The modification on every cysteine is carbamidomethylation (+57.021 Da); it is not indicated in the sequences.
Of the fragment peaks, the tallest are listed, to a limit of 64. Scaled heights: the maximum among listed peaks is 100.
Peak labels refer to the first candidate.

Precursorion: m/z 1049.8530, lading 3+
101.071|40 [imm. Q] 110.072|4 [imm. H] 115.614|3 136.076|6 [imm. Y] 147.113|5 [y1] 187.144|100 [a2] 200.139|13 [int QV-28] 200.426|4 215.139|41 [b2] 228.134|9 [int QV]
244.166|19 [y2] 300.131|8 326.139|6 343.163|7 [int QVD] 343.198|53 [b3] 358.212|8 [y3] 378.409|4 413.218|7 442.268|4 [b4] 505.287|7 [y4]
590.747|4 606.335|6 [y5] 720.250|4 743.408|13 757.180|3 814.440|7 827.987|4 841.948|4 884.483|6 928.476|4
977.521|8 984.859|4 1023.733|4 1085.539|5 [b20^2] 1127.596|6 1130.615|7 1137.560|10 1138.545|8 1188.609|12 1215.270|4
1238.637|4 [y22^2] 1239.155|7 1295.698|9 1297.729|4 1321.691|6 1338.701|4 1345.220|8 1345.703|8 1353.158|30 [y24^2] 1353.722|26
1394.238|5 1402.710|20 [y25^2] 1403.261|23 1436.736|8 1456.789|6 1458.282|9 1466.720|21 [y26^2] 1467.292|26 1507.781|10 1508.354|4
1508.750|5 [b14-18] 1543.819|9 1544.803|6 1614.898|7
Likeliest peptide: TIQVDNTDAEGRLILADALCYAHTFNPK selected as M+1
Chance of being right: 90%
Other contenders: n/a
PTMs: only the fixed ones; Formula: C137H216N38O45S; Backbone bonds with an ion: 10 of 27; From protein: Cytosol aminopeptidase (LAP3, P28838); Protein positions: 357-384; Observed mass: 3146.537 Da (M+1 peak); Order not fixed by the main ion series: T1-I2, D5-N6, T7-C20, Y21-H23

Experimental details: Origin (species): Homo sapiens. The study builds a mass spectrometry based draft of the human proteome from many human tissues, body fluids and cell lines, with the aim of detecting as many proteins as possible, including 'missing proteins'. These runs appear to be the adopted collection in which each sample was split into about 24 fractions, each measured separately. The protease used was trypsin. Acquired with HCD fragmentation.